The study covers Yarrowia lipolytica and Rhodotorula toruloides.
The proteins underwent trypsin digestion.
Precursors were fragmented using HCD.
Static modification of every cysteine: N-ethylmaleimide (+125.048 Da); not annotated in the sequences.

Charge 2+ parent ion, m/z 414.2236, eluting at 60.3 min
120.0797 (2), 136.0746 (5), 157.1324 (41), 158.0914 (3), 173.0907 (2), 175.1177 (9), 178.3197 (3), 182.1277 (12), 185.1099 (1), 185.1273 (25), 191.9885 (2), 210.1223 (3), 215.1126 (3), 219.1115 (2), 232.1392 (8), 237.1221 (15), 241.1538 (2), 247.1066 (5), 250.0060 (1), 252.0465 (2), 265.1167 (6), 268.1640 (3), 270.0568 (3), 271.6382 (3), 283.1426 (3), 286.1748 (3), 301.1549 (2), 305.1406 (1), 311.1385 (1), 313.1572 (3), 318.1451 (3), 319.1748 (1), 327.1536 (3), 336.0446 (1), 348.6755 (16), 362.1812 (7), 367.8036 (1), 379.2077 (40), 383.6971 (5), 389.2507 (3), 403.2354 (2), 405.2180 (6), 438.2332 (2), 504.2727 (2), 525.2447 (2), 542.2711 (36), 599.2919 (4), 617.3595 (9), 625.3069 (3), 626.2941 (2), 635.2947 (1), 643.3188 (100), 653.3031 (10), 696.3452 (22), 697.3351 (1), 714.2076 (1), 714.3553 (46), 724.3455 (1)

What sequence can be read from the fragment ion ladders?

A neutral mass of 826.433 Da follows from the precursor at m/z 414.2236 with charge 2+.

y-ion series, C-terminus onward, starting at 19.018 (water plus a proton):
y1 175.1177: +156.0999 = R
y2 232.1392: +57.0215 = G
y3 379.2077: +147.0685 = F
y4 542.2711: +163.0634 = Y
y5 643.3188: +101.0477 = T
y6 714.3553: +71.0365 = A
Final y -> MH+: 113.08 = L/I

b ladder, starting at 1.007 for a proton, read from the N-terminus:
b2 185.1273: +184.1200 = a mass that would fit A + L/I
b3 286.1748: +101.0475 = T

So the match is LATYFGR, and its mass works out to 826.434 Da. The ladders do not distinguish L from I.

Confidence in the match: very high
Explained peaks: 120.0797 [imm. F], 136.0746 [imm. Y], 157.1324 [a2], 158.0914 [y1-NH3], 173.0907 [internal AT], 175.1177 [y1], 185.1273 [b2], 215.1126 [y2-NH3], 232.1392 [y2], 237.1221 [internal TY-CO], 247.1066 [internal TY-H2O], 265.1167 [internal TY], 268.1640 [b3-H2O], 271.6382 [y4^2], 283.1426 [internal YF-CO], 286.1748 [b3], 311.1385 [internal YF], 313.1572 [y5-H2O^2], 348.6755 [y6-H2O^2], 362.1812 [y3-NH3], 379.2077 [y3], 405.2180 [precursor-H2O^2], 525.2447 [y4-NH3], 542.2711 [y4], 625.3069 [y5-H2O], 626.2941 [y5-NH3], 643.3188 [y5], 696.3452 [y6-H2O], 697.3351 [y6-NH3], 714.3553 [y6]